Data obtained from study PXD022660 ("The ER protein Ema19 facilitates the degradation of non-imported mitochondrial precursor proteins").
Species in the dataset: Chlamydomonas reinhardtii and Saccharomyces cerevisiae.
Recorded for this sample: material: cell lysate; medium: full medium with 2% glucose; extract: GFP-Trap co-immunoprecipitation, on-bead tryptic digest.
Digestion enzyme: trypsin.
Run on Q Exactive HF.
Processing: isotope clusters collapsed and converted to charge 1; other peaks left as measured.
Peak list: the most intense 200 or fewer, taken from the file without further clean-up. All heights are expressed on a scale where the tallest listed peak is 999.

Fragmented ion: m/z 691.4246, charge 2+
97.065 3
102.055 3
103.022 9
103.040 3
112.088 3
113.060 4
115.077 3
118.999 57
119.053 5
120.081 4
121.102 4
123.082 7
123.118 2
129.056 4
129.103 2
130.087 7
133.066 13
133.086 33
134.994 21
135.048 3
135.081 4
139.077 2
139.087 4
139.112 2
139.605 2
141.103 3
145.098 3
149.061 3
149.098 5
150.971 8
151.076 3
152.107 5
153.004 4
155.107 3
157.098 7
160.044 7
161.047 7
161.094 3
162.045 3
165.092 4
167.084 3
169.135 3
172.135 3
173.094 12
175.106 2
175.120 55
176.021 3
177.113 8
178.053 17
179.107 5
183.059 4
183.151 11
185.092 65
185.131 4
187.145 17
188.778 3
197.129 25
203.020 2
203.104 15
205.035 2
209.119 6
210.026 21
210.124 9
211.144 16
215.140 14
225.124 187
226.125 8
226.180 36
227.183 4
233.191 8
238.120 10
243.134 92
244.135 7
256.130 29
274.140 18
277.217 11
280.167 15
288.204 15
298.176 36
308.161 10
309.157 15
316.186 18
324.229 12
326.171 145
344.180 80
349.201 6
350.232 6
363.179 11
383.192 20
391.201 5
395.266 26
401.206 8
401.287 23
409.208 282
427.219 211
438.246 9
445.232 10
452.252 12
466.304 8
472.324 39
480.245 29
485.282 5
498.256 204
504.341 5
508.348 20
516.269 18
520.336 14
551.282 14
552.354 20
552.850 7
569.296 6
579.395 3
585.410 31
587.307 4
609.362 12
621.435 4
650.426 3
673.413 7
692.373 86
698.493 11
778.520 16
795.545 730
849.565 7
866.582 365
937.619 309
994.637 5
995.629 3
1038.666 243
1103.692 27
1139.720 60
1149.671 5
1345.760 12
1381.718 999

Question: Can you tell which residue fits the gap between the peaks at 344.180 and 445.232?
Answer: The gap comes to 101.052. The residue that fits is threonine (T), residue mass 101.048.

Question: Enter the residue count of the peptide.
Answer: Residues: 13.

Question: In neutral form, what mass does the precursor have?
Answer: 1380.835 Da. Working: subtract the proton mass 1.00728 from the m/z, then multiply by 2.

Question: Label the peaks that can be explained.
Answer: 102.055 a1, 112.088 immonium R-NH3, 145.098 int TA-CO, 173.094 int TA, 175.106 int TT-CO, 175.120 y1, 183.151 int PL-CO, 185.092 int TT-H2O, 203.104 int TT, 211.144 int PL, 215.140 a2, 225.124 b2-H2O, 226.125 b2-H2O iso1, 243.134 b2, 244.135 b2 iso1, 256.130 int TTA-H2O, 274.140 int TTA, 288.204 y2, 316.186 a3, 324.229 int PLL, 326.171 b3-H2O, 344.180 b3, 395.266 int APLL, 401.287 y3, 427.219 b4-H2O, 445.232 b4, 472.324 y4, 498.256 b5-H2O, 508.348 int PLLAL, 516.269 b5, 569.296 b6-H2O, 585.410 y5, 587.307 b6, 621.435 int PLLALL, 698.493 y6, 778.520 y7-NH3, 795.545 y7, 866.582 y8, 937.619 y9, 1038.666 y10, 1139.720 y11

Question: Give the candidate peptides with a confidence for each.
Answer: (ac)-SLTTAAPLLALLR - 99%

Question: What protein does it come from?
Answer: 26S proteasome regulatory subunit RPN2 (RPN2, P32565, Saccharomyces cerevisiae), residues 2 to 14.

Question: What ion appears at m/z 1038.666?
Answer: That peak, m/z 1038.666, is y10: the last 10 residues (TAAPLLALLR), charge 1+.